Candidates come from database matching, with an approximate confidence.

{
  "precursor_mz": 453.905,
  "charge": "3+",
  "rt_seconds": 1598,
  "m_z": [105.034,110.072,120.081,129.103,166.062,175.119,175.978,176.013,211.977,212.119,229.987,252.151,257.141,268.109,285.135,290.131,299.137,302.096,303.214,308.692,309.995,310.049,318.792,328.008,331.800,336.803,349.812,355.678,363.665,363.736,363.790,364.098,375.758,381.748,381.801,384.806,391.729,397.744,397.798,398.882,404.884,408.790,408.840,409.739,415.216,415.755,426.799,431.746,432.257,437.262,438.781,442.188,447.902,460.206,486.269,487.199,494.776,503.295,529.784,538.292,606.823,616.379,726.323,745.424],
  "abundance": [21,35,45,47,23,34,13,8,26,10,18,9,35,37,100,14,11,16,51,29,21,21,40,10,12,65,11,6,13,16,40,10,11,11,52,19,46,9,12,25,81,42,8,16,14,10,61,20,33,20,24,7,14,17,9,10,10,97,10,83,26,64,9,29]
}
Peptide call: FHSDKELAEKR
Confidence: secure
PTMs: none; Elemental formula: C59H94N18O19; Theoretical neutral mass: 1358.6943 Da; Bond coverage: 10 of 10; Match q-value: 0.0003; Species: Trypanosoma cruzi; Order not fixed by the main ion series: none
Peaks accounted for:
| m/z | ion |
|---|---|
| 175.119 | y1 |
| 303.214 | y2 |
| 432.257 | y3 |
| 503.295 | y4 |
| 252.151 | y4++ |
| 616.379 | y5 |
| 308.692 | y5++ |
| 745.424 | y6 |
| 437.262 | y7++ |
| 494.776 | y8++ |
| 538.292 | y9++ |
| 606.823 | y10++ |
| 404.884 | y10+++ |
| 285.135 | b2 |
| 487.199 | b4 |
| 486.269 | y4-NH3 |
| 529.784 | y9-NH3++ |
| 726.323 | b6-H2O |
| 363.665 | b6-H2O++ |
| 257.141 | a2 |
| 447.902 | prec-H2O+++ |
| 460.206 | internal SDKE |
| 110.072 | imm(H) |
| 120.081 | imm(F) |

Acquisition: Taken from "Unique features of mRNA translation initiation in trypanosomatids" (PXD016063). Species in the dataset: Leishmania tarentolae and Trypanosoma cruzi strain CL Brener. Proteins were cut into peptides with trypsin. These spectra were measured on Q Exactive.